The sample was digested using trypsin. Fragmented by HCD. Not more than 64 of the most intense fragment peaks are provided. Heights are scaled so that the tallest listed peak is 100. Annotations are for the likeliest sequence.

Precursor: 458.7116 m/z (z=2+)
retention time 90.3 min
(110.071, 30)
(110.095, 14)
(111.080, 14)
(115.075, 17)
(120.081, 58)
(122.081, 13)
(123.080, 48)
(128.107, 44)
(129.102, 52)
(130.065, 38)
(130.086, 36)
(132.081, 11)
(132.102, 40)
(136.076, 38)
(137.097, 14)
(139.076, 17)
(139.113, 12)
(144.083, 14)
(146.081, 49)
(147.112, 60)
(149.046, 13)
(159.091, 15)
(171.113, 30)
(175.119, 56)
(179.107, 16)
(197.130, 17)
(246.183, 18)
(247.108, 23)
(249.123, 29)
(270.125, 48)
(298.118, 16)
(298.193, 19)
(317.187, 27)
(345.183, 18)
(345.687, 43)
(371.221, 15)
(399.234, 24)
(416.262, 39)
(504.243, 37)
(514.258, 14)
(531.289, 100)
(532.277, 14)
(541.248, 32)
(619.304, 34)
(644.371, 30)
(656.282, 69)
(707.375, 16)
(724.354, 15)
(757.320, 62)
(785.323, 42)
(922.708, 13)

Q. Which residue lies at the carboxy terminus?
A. Leucine or isoleucine, symbol L/I.

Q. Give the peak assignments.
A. y1 (132.102); W immonium (159.091); a2 (270.125); b2 (298.118); y4-H2O (514.258); y4 (532.277); b4 (541.248); y5 (619.304); b5 (656.282); b6 (785.323)

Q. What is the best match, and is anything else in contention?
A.
1) (-17.03)-QWSRDEL (confident, 98%)

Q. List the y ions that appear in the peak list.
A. y1, y4 and y5.